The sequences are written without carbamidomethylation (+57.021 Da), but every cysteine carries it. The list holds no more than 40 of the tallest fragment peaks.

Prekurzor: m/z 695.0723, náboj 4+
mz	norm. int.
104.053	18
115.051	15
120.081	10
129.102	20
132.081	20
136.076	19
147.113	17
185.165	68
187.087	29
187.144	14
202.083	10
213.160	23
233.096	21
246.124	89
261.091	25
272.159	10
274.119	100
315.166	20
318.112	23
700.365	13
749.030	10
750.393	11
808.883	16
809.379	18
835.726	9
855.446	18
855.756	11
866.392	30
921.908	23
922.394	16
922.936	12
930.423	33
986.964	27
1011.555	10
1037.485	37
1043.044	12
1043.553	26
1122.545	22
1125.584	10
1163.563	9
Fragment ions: 104.053 -> imm(M); 129.102 -> y1-H2O; 136.076 -> imm(Y); 147.113 -> y1; 233.096 -> internal-ME-CO; 246.124 -> a2; 261.091 -> internal-ME; 272.159 -> y5-H2O 2+; 274.119 -> b2; 318.112 -> internal-MEG; 808.883 -> y13 2+; 809.379 -> y13 2+ isotope; 866.392 -> y14 2+; 921.908 -> y15-NH3 2+; 930.423 -> y15 2+; 986.964 -> y16 2+; 1037.485 -> y17 2+; 1122.545 -> y19 2+
Candidate: SWMEGLTLQDYSEHCKHNESVVK
Assignment confidence: highly likely
Calculated monoisotopic mass: 2776.2585 Da; Mass error: +0.6 ppm; Cleavages seen: 8 of 22; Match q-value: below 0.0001; From protein: 26S proteasome non-ATPase regulatory subunit 14 (Psmd14, O35593); Location: 224-246; Organism: Mus musculus; Measured neutral mass: 2776.260 Da

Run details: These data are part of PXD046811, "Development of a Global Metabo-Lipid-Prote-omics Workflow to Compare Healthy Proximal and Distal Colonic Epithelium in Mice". Taxon: Mus musculus. Recorded for this sample: genotype: wild type; health: healthy. Proteins were cut into peptides with trypsin. Instrument = Q Exactive HF-X; fragmentation = HCD.